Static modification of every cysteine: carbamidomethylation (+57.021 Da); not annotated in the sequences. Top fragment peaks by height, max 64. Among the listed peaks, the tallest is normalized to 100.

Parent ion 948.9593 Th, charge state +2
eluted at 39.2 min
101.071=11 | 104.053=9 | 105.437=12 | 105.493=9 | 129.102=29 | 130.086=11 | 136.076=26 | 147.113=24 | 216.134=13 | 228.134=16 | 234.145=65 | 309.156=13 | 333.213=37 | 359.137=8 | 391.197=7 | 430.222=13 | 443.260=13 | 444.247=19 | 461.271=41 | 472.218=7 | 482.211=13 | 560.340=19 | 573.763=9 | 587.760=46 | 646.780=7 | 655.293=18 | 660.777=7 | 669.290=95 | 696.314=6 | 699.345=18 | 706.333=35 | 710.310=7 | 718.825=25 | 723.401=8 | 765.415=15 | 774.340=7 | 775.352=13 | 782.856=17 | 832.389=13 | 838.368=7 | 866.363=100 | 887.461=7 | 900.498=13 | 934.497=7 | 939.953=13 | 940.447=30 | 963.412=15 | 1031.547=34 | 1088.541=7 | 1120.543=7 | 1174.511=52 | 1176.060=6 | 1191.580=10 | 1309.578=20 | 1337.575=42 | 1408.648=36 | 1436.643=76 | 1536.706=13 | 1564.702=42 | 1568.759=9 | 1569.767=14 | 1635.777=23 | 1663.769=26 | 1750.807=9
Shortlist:
#1 CLRFECPPNYVQVSK | firm, 99%
Modified residues: only the fixed ones | Monoisotopic mass: 1895.9022 Da | Share of listed intensity explained: 88% | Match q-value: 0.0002 | Source protein: Fibulin-2 (FBLN2, P98095) | Residues the ladder does not order: C1-R3, F4-E5, P8-N9
Interpreted peaks:
imm. Q	101.07
y1-H2O	129.10
y1-NH3	130.09
imm. Y	136.08
y1	147.11
y2-H2O	216.13
int. VQ	228.13
y2	234.15
int. PPN	309.16
y3	333.21
int. YVQ	391.20
b3	430.22
y4-H2O	443.26
y4-NH3	444.25
y4	461.27
int. PPNY	472.22
b7^2+	482.21
y5	560.34
b9^2+	587.76
b10-NH3^2+	660.78
b10^2+	669.29
int. PPNYVQ	699.35
b5	706.33
b11-NH3^2+	710.31
b11^2+	718.83
y6	723.40
b12-NH3^2+	774.34
b12^2+	782.86
b13^2+	832.39
a6	838.37
b6	866.36
y8	934.50
precursor-H2O^2+	939.95
precursor-NH3^2+	940.45
b7	963.41
y9	1031.55
b9	1174.51
y10	1191.58
a10	1309.58
b10	1337.58
a11	1408.65
b11	1436.64
a12	1536.71
b12	1564.70
a13	1635.78
b13	1663.77
b14	1750.81

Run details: The sample comes from Homo sapiens. Experimental condition: material: right atrium biopsy; clinical group: mitral valve regurgitation; fraction: 1. The digest was prepared with trypsin. Acquisition details: instrument Q Exactive, fragmentation HCD.